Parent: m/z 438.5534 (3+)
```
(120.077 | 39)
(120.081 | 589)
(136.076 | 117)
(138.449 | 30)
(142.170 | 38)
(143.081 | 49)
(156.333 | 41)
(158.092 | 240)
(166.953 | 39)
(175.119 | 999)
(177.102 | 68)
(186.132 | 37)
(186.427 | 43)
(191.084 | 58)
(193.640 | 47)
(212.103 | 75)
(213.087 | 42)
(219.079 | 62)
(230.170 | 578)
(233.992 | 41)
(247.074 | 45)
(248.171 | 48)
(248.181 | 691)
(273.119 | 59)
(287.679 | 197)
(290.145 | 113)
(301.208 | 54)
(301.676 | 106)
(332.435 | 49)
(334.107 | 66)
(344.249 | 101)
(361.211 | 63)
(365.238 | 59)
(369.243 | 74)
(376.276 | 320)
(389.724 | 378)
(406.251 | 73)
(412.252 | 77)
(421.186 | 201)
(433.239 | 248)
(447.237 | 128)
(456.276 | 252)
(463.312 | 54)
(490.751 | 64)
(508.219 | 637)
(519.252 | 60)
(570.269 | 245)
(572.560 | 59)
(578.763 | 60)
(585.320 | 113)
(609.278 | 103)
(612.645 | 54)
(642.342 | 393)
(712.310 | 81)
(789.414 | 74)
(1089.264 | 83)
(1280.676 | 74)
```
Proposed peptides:
1. [+229.1629]-RSEGFSMDR [0.99]
Molecular formula: C51[13C]4H89N16[15N]O18S | Calculated monoisotopic mass: 1312.6397 Da | Bond coverage: 6 of 8 | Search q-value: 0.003 | Species: Homo sapiens
Fragment annotation: y1 (175.119); y4 (508.219); immonium F (120.081); whole tag (230.170); b4-NH3 (642.342); b2-NH3 (456.276); b8(2+) (570.269); y1-NH3 (158.092); y3 (421.186); b6(2+) (447.237); b3-NH3 (585.320); y2 (290.145); b3(2+) (301.676); y6 (712.310); b5-NH3 (789.414); int SMD (334.107); int SM (219.079); y2-NH3 (273.119); int SM-CO (191.084); b1(2+) (193.640); int MD (247.074)

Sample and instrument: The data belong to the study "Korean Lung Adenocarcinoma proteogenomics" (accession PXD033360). Source species: Homo sapiens. Sample details: material: lung tissue; clinical group: never-smoker lung adenocarcinoma without EGFR or ALK alteration; extract: tryptic peptides, high-pH reversed-phase fraction, global proteome; fraction: 24. Digest: trypsin. For these measurements the instrument was Q Exactive and fragmentation was done by HCD.